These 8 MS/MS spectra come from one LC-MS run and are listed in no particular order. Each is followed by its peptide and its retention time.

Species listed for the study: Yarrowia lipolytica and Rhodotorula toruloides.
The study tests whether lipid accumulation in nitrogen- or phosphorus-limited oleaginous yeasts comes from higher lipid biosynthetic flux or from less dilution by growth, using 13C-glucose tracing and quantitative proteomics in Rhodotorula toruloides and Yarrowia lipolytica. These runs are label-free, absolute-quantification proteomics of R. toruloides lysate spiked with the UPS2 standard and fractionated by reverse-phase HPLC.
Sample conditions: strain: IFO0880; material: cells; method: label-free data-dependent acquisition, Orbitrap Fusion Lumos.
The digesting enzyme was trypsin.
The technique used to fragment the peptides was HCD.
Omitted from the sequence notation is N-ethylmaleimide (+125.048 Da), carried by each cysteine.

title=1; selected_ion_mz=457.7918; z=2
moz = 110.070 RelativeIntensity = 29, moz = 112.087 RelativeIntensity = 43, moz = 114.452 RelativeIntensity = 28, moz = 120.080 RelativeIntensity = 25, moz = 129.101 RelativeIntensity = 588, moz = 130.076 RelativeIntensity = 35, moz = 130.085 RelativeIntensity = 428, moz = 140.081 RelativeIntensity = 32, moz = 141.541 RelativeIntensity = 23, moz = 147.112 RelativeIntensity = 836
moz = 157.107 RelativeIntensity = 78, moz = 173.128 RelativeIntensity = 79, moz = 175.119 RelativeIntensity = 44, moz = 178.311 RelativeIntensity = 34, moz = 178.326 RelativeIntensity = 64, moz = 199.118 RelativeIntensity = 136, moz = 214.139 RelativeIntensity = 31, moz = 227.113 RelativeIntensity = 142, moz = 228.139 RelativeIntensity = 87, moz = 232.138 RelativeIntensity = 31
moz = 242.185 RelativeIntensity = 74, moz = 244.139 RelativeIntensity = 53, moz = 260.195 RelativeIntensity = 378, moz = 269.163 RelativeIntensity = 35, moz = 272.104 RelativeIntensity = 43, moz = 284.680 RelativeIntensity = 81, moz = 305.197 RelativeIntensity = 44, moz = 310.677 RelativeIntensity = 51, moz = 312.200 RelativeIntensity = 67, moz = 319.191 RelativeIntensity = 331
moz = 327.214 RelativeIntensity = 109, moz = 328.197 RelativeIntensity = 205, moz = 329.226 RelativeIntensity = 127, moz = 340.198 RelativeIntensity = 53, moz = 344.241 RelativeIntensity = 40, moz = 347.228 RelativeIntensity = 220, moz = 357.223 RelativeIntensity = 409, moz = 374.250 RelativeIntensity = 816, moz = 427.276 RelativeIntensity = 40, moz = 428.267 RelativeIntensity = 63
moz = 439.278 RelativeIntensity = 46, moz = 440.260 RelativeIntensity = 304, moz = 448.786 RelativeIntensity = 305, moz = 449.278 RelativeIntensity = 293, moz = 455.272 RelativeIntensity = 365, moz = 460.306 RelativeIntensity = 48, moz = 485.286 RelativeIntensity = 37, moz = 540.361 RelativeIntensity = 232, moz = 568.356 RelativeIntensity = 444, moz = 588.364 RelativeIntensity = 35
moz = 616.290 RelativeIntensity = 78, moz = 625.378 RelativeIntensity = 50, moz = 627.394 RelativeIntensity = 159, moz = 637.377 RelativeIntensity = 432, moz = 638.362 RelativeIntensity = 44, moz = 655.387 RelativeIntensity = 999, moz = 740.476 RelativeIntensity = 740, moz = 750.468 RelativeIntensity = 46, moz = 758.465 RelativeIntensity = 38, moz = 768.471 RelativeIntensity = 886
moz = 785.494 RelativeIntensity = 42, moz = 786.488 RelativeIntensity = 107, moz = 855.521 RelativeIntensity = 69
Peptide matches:
1) RAVQLSLK (prob. 0.99)
Explained peaks: imm(R-NH3) 112.09, y1-H2O 129.10, y1-NH3 130.09, y1 147.11, b4(2+) 228.14, y2-H2O 242.19, y2 260.20, b5(2+) 284.68, b6-H2O(2+) 319.19, b3 327.21, b6(2+) 328.20, y3 347.23, a4 427.28, precursor-H2O(2+) 448.79, precursor-NH3(2+) 449.28, b4 455.27, y4 460.31, a5 540.36, b5 568.36, y5 588.36, a6 627.39, b6-H2O 637.38, b6-NH3 638.36, b6 655.39, a7 740.48, b7-H2O 750.47, y7 758.47, b7 768.47
RT: 31.9 min

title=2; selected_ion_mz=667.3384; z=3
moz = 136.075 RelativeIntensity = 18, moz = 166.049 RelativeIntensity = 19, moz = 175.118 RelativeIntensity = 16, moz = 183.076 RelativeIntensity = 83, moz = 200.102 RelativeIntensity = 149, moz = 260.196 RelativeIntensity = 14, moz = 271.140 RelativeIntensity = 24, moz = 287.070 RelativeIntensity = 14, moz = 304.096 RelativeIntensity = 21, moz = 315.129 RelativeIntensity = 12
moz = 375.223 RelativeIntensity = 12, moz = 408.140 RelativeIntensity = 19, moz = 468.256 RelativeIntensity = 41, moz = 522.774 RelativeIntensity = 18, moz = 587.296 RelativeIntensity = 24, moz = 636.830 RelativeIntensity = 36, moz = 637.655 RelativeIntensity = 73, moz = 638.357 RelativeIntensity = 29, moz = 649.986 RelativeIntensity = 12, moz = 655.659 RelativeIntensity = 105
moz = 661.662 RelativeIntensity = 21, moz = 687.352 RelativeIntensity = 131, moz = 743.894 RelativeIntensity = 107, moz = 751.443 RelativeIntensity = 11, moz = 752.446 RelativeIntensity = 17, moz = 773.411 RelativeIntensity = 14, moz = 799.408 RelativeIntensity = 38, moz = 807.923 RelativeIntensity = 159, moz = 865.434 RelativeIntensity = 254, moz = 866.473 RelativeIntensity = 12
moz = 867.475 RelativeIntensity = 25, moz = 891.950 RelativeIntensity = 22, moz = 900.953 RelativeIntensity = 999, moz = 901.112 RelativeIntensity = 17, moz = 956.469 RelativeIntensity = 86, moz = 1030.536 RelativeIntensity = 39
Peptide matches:
1) AQADQLTVERDELVQER (prob. 0.99)
Explained peaks: y1 175.12, b2-NH3 183.08, b2 200.10, b3 271.14, int(QAD) 315.13, y8(2+) 522.77, y9(2+) 587.30, y10(2+) 636.83, precursor-NH3(3+) 661.66, y11(2+) 687.35, y12(2+) 743.89, y6 773.41, y13-NH3(2+) 799.41, y13(2+) 807.92, y14(2+) 865.43, y15-H2O(2+) 891.95, y15(2+) 900.95, b9 956.47
RT: 46.2 min

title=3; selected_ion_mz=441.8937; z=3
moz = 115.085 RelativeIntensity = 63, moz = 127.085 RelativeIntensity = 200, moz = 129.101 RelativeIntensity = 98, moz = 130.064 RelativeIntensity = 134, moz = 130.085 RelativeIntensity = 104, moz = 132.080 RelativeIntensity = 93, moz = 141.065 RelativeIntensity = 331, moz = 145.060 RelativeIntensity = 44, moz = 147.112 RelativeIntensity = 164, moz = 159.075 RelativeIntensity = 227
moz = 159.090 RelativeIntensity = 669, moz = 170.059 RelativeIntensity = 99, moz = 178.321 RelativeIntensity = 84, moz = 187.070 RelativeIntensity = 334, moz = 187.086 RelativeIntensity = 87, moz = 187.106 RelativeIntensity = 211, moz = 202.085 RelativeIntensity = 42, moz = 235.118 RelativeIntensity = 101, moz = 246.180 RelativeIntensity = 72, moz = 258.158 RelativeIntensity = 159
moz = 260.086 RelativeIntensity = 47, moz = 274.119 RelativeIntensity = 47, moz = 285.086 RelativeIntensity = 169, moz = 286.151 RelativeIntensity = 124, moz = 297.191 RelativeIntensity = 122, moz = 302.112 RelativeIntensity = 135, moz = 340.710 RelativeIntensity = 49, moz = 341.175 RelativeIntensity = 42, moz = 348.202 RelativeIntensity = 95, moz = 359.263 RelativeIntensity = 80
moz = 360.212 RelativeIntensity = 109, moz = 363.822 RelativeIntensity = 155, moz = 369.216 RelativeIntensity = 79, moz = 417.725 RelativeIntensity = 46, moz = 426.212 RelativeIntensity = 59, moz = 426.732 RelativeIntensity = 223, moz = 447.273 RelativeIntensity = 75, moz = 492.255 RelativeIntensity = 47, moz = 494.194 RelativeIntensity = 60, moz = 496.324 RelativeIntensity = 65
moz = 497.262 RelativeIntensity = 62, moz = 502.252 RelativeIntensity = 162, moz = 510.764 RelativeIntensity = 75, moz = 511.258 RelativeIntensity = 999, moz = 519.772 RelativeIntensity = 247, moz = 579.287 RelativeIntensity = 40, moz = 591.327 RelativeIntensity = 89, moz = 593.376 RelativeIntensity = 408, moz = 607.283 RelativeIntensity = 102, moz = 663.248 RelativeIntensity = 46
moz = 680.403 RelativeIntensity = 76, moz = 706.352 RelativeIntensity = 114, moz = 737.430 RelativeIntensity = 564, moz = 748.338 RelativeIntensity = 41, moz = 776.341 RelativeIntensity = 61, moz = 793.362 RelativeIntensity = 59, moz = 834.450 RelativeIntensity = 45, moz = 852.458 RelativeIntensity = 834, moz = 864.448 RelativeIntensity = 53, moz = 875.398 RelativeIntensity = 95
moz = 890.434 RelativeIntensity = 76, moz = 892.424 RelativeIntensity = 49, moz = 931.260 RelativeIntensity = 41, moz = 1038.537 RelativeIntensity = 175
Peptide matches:
1) ADVWDGSPHLVK (prob. 0.99)
Explained peaks: y1-H2O 129.10, y1-NH3 130.09, int(GS) 145.06, y1 147.11, a2 159.08, imm(W) 159.09, b2 187.07, int(PH) 235.12, y2 246.18, int(DGS) 260.09, int(WD-CO) 274.12, y5(2+) 297.19, int(WD) 302.11, y6(2+) 340.71, int(PHL) 348.20, y3 359.26, y7-H2O(2+) 360.21, y7(2+) 369.22, y8-H2O(2+) 417.73, y8(2+) 426.73, int(PHLV) 447.27, y4 496.32, y9-H2O(2+) 510.76, y9-NH3(2+) 511.26, y9(2+) 519.77, y5 593.38, y6 680.40, y7 737.43, y8-H2O 834.45, y8 852.46, y9 1038.54
RT: 47.4 min

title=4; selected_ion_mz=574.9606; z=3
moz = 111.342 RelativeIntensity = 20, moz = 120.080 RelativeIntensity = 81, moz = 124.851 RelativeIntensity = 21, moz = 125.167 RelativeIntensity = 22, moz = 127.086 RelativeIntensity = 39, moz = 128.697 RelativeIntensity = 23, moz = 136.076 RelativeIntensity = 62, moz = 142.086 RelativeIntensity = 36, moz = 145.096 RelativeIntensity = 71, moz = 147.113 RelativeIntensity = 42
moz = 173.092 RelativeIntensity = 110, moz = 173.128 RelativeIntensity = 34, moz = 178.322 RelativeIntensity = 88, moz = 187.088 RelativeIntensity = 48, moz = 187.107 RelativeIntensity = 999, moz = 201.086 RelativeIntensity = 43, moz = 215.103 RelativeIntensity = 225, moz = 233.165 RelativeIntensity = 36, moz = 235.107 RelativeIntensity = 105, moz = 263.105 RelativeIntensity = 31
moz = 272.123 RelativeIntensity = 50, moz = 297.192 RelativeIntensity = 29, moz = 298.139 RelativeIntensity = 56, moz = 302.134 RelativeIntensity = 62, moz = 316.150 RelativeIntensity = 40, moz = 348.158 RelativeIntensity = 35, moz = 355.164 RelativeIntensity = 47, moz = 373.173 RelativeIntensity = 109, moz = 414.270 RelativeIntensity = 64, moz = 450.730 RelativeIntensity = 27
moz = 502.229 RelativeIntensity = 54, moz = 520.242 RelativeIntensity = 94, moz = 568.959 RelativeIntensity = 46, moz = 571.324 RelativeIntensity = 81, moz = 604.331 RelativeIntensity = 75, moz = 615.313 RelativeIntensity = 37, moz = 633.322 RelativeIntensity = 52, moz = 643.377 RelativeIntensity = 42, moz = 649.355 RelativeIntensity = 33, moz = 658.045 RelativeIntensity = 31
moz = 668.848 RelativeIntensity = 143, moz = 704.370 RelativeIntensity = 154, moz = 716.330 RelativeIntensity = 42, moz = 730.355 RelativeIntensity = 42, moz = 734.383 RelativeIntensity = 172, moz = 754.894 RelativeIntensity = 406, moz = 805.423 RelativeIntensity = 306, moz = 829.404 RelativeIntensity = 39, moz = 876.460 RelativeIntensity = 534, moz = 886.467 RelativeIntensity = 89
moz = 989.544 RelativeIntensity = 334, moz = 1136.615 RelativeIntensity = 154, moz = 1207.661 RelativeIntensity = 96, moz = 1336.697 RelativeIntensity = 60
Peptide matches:
1) DVTAEAFIAAYSSHLK (prob. 0.99)
Explained peaks: imm(F) 120.08, imm(Y) 136.08, int(TA-CO) 145.10, y1 147.11, int(TA) 173.09, a2 187.11, int(AE) 201.09, b2 215.10, int(AY) 235.11, int(AEA) 272.12, b3-H2O 298.14, int(TAE) 302.13, b3 316.15, int(EAF) 348.16, int(TAEA) 373.17, precursor-H2O(3+) 568.96, y5 571.32, y11(2+) 604.33, y12(2+) 668.85, y13(2+) 704.37, b7-H2O 716.33, y6 734.38, y14(2+) 754.89, y7 805.42, b8-H2O 829.40, y8 876.46, y9 989.54, y10 1136.62, y11 1207.66, y12 1336.70
RT: 81.9 min

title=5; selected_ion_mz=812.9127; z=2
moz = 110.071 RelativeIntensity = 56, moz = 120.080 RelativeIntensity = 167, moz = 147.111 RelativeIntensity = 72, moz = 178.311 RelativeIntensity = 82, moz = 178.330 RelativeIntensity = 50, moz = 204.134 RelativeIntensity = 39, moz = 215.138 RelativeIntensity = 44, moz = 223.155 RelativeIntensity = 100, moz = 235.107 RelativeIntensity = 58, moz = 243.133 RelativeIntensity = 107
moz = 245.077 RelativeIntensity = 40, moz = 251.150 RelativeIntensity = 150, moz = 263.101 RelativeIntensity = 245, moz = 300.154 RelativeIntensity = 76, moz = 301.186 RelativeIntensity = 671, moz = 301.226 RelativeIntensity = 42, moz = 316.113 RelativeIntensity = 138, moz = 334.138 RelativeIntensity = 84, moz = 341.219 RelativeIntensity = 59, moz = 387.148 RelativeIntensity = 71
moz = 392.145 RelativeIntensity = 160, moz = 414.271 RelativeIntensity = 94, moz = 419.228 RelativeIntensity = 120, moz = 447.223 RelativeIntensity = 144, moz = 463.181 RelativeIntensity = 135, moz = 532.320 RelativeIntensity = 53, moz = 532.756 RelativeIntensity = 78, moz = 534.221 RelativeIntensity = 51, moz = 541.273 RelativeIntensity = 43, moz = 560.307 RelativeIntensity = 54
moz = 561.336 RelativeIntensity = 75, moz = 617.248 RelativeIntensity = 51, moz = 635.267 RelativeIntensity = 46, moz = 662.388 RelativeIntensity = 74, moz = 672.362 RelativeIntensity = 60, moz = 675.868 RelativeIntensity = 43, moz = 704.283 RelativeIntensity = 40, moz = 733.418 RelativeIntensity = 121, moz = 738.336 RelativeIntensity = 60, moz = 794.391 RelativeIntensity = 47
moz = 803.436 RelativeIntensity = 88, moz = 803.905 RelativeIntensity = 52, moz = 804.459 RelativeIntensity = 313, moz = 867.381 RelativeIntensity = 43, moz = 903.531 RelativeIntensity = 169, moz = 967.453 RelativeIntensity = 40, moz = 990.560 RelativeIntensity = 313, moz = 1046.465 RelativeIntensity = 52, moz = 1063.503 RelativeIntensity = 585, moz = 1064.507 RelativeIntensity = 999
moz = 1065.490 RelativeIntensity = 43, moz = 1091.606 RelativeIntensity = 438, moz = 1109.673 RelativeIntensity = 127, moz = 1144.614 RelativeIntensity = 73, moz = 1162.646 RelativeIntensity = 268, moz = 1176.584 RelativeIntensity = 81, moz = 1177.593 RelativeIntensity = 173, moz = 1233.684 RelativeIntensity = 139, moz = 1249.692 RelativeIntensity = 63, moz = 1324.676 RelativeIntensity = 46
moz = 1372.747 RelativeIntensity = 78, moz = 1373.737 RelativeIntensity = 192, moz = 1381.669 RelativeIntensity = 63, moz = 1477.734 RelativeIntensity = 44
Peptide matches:
1) FDEAATSVAATFLPGK (prob. 0.99)
Explained peaks: imm(F) 120.08, y1 147.11, y2 204.13, a2 235.11, int(DE) 245.08, b2 263.10, y3 301.19, int(DEA) 316.11, int(DEAA) 387.15, b3 392.15, y4 414.27, b4 463.18, b5 534.22, y5 561.34, b6-H2O 617.25, b6 635.27, y6 662.39, b7-H2O 704.28, y7 733.42, precursor-H2O(2+) 803.91, y8 804.46, y9 903.53, y10 990.56, b11-H2O 1046.47, y11 1091.61, y12 1162.65, y13 1233.68, y15 1477.73
RT: 72.9 min

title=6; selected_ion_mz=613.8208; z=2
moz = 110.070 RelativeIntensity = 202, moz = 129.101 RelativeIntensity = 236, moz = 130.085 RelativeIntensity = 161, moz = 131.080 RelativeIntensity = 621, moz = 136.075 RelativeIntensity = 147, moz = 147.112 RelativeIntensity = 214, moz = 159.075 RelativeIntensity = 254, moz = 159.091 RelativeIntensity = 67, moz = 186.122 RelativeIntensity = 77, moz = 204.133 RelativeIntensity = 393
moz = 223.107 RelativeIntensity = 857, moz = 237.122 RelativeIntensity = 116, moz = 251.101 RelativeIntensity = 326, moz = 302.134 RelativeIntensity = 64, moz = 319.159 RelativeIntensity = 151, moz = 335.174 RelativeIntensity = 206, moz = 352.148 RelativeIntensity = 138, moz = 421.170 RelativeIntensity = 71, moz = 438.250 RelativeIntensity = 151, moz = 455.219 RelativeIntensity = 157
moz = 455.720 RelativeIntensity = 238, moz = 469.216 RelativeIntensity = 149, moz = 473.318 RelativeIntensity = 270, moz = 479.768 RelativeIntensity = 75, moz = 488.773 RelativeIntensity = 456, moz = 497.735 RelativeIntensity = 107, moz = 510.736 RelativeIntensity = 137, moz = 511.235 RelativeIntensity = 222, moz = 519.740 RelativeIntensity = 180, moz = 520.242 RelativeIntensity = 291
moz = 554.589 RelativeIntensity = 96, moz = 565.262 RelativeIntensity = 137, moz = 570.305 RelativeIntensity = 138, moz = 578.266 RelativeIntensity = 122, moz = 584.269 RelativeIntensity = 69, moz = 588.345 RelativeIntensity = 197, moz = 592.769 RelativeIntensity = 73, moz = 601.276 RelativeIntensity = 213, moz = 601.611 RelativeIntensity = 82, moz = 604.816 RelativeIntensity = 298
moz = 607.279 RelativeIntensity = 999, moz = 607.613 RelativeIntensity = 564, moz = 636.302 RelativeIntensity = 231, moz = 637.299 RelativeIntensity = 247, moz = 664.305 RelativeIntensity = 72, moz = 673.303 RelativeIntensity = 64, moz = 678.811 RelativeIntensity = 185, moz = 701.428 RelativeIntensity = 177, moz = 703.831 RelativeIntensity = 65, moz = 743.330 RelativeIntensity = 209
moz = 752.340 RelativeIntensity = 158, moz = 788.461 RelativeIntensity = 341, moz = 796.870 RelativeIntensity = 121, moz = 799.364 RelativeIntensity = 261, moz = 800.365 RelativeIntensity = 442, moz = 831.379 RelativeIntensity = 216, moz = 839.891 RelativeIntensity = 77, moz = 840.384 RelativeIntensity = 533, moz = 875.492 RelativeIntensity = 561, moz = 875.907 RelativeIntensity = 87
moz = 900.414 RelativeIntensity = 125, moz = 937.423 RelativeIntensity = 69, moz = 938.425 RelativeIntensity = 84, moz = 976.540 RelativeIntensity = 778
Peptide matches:
1) SYTSSLDGLRK (prob. 0.99)
Explained peaks: y1-H2O 129.10, y1-NH3 130.09, imm(Y) 136.08, y1 147.11, a2 223.11, b2 251.10, b3 352.15, b4-H2O 421.17, y8(2+) 438.25, y4 473.32, y9-H2O(2+) 479.77, y9(2+) 488.77, y10(2+) 570.31, y5 588.35, precursor-H2O(2+) 604.82, y6 701.43, y7 788.46, y8 875.49, y9 976.54
Apparently also in the isolation window: SASWRPDHTYATEMGK, charge 3, m/z 612.95; its peaks: b2 159.08, y2 204.13, y3 335.17, y5 565.26, y6 636.30, y7 799.36, b7 800.37, y8 900.41, b8 937.42
RT: 35.3 min

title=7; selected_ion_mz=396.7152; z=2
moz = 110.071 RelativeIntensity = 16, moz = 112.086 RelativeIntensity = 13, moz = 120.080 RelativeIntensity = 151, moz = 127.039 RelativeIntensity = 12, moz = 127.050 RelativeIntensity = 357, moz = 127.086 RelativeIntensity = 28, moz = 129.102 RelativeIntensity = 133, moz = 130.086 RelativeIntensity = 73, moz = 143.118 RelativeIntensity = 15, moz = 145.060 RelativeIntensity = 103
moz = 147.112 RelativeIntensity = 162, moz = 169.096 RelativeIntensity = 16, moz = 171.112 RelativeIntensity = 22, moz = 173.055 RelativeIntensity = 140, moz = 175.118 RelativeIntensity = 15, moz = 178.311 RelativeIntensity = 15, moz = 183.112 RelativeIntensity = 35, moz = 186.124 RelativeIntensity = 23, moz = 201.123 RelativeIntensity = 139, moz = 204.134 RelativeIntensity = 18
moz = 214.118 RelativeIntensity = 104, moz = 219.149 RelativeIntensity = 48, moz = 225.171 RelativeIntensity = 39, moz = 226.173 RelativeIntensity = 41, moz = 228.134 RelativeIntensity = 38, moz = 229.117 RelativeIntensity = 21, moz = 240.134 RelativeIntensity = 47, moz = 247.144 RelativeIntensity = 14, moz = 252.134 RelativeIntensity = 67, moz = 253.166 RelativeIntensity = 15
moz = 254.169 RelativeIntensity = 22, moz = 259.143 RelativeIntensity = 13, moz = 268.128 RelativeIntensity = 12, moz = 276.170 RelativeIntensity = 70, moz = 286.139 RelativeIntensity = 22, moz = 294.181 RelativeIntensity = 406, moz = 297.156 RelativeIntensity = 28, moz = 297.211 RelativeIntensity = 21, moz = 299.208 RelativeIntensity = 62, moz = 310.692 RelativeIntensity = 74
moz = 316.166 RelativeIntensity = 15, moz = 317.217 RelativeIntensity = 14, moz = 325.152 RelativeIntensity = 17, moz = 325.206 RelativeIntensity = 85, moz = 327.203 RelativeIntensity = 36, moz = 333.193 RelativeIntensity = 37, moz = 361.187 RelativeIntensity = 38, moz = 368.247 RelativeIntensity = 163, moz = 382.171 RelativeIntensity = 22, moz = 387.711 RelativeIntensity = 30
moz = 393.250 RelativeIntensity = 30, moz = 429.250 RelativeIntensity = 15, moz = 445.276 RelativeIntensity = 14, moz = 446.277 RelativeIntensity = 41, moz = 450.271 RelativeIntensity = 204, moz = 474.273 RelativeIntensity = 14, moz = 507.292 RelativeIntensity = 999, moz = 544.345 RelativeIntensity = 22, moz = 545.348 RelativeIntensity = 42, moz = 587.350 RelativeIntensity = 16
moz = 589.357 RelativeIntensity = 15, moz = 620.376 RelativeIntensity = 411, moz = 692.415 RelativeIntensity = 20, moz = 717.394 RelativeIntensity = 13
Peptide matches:
1) GDLGGVFK (prob. 0.99)
Explained peaks: imm(F) 120.08, y1-H2O 129.10, y1-NH3 130.09, int(LG-CO) 143.12, a2 145.06, y1 147.11, int(LG) 171.11, b2 173.06, int(DL-CO) 201.12, int(GGV) 214.12, int(LGG) 228.13, int(DL) 229.12, b3-H2O 268.13, y2-H2O 276.17, b3 286.14, y2 294.18, y6(2+) 310.69, b4-H2O 325.15, int(LGGV) 327.20, int(GGVF) 361.19, b5-H2O 382.17, precursor-H2O(2+) 387.71, y3 393.25, y4 450.27, y5 507.29, y6 620.38, y7-H2O 717.39
Apparently also in the isolation window: VFVGALGK, charge 2, m/z 395.74; its peaks: y2 204.13, b2 247.14, y3 317.22, y5 445.28, b5 474.27, y6 544.35
RT: 44.4 min

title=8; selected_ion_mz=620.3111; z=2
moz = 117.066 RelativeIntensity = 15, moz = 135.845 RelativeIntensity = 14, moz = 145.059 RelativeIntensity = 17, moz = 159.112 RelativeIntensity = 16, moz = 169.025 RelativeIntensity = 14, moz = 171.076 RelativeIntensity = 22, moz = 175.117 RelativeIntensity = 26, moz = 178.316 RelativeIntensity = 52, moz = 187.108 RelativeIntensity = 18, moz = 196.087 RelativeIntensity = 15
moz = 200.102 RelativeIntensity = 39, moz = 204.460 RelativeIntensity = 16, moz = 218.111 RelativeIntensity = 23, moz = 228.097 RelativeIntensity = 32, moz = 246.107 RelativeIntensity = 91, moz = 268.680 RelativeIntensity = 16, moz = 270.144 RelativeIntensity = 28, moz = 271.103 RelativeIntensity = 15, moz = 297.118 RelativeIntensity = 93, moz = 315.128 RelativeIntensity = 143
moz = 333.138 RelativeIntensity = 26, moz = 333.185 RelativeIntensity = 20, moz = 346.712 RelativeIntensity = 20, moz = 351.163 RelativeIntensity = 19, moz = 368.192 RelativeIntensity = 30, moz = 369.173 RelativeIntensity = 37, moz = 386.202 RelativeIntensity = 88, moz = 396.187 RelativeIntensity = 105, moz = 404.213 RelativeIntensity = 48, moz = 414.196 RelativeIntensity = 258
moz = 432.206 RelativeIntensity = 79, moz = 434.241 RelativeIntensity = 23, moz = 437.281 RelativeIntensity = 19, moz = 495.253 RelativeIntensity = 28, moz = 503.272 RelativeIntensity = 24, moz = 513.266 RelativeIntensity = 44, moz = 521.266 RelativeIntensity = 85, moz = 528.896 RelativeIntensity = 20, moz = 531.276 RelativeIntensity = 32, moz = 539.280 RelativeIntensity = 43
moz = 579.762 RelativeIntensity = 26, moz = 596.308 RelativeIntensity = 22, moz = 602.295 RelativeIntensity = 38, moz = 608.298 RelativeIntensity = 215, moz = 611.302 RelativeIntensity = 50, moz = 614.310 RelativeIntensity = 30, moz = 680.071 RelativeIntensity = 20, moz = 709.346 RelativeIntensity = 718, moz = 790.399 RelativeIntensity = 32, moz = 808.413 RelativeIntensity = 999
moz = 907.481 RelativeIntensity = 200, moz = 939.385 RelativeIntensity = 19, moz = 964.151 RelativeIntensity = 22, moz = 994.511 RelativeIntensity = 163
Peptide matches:
1) SGTSVVTSSTASR (prob. 0.99)
Explained peaks: a2 117.07, b2 145.06, int(SV-CO) 159.11, y1 175.12, int(SV) 187.11, a3 218.11, b3-H2O 228.10, b3 246.11, b4-H2O 315.13, b4 333.14, y3 333.19, a5 404.21, b5-H2O 414.20, b5 432.21, b6-H2O 513.27, y5 521.27, b6 531.28, y11-H2O(2+) 539.28, y6 608.30, precursor-H2O(2+) 611.30, b7-H2O 614.31, y7 709.35, y8-H2O 790.40, y8 808.41, y9 907.48, y10 994.51
RT: 21.0 min